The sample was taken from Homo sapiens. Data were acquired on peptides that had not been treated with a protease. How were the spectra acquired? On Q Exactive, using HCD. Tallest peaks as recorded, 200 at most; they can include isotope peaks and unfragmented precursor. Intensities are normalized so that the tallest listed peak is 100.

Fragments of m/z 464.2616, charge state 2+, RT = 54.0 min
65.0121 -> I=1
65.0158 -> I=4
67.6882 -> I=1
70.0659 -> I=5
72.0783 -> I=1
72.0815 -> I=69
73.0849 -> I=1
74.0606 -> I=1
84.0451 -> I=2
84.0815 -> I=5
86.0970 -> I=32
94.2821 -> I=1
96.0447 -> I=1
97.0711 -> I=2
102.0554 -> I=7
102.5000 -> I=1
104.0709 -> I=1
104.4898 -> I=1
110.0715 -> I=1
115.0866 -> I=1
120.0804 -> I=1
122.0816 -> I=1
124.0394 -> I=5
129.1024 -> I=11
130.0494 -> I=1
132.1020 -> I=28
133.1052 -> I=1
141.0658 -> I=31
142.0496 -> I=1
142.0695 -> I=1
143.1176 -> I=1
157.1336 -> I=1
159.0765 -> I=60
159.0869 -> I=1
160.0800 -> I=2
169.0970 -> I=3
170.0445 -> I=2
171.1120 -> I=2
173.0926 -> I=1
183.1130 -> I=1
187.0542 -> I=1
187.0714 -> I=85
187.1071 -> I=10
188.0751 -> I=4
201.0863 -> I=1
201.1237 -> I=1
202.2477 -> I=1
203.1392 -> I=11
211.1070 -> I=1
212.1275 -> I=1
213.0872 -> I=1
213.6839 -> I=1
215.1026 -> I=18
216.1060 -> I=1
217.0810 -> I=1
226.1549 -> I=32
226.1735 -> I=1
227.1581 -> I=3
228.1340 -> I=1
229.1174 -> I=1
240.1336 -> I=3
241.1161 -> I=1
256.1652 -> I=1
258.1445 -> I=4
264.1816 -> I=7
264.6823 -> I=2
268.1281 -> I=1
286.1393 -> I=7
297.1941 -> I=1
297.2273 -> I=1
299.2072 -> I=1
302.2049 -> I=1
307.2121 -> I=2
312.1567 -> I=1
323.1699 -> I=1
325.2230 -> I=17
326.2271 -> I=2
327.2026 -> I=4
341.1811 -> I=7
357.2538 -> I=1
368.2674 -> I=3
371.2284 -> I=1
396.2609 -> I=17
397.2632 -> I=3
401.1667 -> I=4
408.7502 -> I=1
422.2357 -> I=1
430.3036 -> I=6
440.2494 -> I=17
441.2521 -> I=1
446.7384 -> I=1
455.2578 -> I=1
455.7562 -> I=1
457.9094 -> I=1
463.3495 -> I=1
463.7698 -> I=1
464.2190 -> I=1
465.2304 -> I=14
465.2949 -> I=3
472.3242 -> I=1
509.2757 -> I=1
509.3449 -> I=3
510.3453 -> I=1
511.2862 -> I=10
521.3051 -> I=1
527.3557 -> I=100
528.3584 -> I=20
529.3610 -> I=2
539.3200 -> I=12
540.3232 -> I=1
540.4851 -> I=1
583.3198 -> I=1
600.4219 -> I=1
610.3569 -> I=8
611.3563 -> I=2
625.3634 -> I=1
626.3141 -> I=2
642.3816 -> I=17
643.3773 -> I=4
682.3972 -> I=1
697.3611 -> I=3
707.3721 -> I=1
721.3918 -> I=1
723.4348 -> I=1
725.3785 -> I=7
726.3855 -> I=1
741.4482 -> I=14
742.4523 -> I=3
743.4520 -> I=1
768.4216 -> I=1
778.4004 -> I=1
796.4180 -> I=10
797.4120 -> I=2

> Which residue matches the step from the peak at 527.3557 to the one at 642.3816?
Subtraction gives 115.0259, which matches the residue mass of aspartate (D) (115.0269).

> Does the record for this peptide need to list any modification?
No, none.

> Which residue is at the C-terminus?
L/I = leucine or isoleucine.

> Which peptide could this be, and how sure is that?
* GEVDPKVAL: 0.99

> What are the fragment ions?
70.0659 immonium P; 72.0815 immonium V; 73.0849 immonium V 13C; 84.0451 immonium E-H2O; 84.0815 immonium K-NH3; 86.0970 immonium L/I; 102.0554 immonium E; 132.1020 y1; 133.1052 y1 13C; 143.1176 int. VA-CO; 159.0765 a2; 160.0800 a2 13C; 171.1120 int. VA; 187.0714 b2; 187.1071 int. VD-CO; 188.0751 b2 13C; 201.1237 int. EV-CO; 203.1392 y2; 211.1070 int. EV-H2O; 213.0872 int. DP; 215.1026 int. VD; 216.1060 int. VD 13C; 226.1549 int. PK; 227.1581 int. PK 13C; 229.1174 int. EV; 258.1445 a3; 264.1816 y5^2; 264.6823 y5^2 13C; 268.1281 b3-H2O; 286.1393 b3; 299.2072 int. KVA; 302.2049 y3; 312.1567 int. VDP; 325.2230 int. PKV; 326.2271 int. PKV 13C; 341.1811 int. DPK; 371.2284 y7^2; 396.2609 int. PKVA; 397.2632 int. PKVA 13C; 401.1667 b4; 430.3036 y4; 440.2494 int. VDPK; 441.2521 int. VDPK 13C; 455.2578 prec-H2O^2; 455.7562 prec-H2O^2 13C; 527.3557 y5; 528.3584 y5 13C; 529.3610 y5 13C2; 626.3141 b6; 642.3816 y6; 707.3721 b7-H2O; 723.4348 y7-H2O; 725.3785 b7; 726.3855 b7 13C; 741.4482 y7; 742.4523 y7 13C; 743.4520 y7 13C2; 768.4216 a8; 796.4180 b8

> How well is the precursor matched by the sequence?
The calculated m/z is 464.2609, so the error is +1.5 ppm.

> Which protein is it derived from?
NADH dehydrogenase [ubiquinone] 1 beta subcomplex subunit 7 (NDUFB7, P17568), residues 129 to 137.

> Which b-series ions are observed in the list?
b2, b3, b4, b6, b7 and b8.